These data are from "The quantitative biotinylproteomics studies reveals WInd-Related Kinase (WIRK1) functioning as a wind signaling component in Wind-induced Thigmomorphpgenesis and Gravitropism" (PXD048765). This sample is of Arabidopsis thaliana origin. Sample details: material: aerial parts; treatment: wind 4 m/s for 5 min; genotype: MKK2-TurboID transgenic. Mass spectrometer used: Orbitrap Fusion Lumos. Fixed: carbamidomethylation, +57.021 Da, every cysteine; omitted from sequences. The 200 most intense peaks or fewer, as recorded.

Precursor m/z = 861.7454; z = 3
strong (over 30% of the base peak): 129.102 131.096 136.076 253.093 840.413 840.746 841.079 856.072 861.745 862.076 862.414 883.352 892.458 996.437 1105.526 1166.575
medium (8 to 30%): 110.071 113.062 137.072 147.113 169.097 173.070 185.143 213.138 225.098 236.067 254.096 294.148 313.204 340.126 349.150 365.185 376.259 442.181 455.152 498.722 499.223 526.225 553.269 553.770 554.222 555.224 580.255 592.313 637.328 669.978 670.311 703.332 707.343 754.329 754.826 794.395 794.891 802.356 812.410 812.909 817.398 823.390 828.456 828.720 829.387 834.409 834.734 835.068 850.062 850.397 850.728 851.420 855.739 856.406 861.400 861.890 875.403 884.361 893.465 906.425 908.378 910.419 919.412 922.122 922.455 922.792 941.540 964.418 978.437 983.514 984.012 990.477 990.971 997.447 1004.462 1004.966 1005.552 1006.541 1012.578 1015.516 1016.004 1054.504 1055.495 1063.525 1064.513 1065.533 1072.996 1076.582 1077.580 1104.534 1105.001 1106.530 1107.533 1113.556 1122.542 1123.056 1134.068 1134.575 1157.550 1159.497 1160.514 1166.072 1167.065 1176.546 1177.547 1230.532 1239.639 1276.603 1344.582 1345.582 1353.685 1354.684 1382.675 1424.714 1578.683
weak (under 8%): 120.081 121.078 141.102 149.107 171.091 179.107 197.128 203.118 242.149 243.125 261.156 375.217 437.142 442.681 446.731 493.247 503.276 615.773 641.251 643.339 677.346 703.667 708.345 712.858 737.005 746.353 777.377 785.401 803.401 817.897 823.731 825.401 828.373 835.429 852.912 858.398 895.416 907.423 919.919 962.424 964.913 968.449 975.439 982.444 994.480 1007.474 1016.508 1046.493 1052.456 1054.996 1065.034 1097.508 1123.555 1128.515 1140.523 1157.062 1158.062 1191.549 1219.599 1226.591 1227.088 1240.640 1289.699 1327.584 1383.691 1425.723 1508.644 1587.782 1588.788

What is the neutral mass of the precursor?
The calculation (m/z − 1.00728) × 3 returns 2582.214 Da.

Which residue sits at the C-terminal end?
Lysine [K].

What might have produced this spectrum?
- DHSDVSNQLYANYAIGKDVQAM(ox)K - confident

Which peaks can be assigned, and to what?
110.071 imm. H, 129.102 y1-H2O, 136.076 imm. Y, 147.113 y1, 225.098 a2, 242.149 internal QL, 253.093 b2, 254.096 b2 M+1, 294.148 y2, 340.126 b3, 349.150 internal YAN, 365.185 y3, 437.142 b4-H2O, 442.181 b8 2+, 442.681 b8 2+ M+1, 446.731 y8 2+, 455.152 b4, 493.247 y4, 498.722 b9 2+, 499.223 b9 2+ M+1, 503.276 y9 2+, 526.225 a5, 554.222 b5, 555.224 b5 M+1, 580.255 b10 2+, 592.313 y5, 615.773 b11 2+, 641.251 b6, 643.339 y6-CH4SO, 677.346 y12 2+, 707.343 y6, 708.345 y6 M+1, 712.858 y13 2+, 754.329 b13 2+, 754.826 b13 2+ M+1, 794.395 y14 2+, 794.891 y14 2+ M+1, 823.390 y22 3+, 823.731 y22 3+ M+1, 828.456 y8-CH4SO, 835.429 y7, 840.413 prec-CH4SO 3+, 840.746 prec-CH4SO 3+ M+1, 841.079 prec-CH4SO 3+ M+2, 855.739 prec-H2O 3+, 856.072 prec-NH3 3+, 856.406 prec-NH3 3+ M+1, 861.745 prec 3+, 862.076 prec 3+ M+1, 862.414 prec 3+ M+2, 883.352 b8, 884.361 b8 M+1, 892.458 y8, 893.465 y8 M+1, 941.540 y9-CH4SO, 968.449 a9, 978.437 b9-H2O, 983.514 y18-CH4SO 2+, 984.012 y18-CH4SO 2+ M+1, 996.437 b9, 997.447 b9 M+1, 1012.578 y10-CH4SO, 1015.516 y18 2+, 1016.004 y18 2+ M+1, 1016.508 y18 2+ M+2, 1065.034 y19 2+, 1076.582 y10, 1077.580 y10 M+1, 1113.556 y20-H2O 2+, 1122.542 y20 2+, 1123.056 y20 2+ M+1, 1123.555 y20 2+ M+2, 1134.068 y21-CH4SO 2+, 1134.575 y21-CH4SO 2+ M+1, 1157.062 y21-H2O 2+, 1157.550 y21-NH3 2+, 1158.062 y21-NH3 2+ M+1, 1159.497 b10, 1160.514 b10 M+1, 1166.072 y21 2+, 1166.575 y21 2+ M+1, 1167.065 y21 2+ M+2, 1230.532 b11, 1239.639 y11, 1240.640 y11 M+1, 1289.699 y12-CH4SO, 1344.582 b12, 1345.582 b12 M+1, 1353.685 y12, 1354.684 y12 M+1, 1424.714 y13, 1425.723 y13 M+1, 1578.683 b14, 1587.782 y14, 1588.788 y14 M+1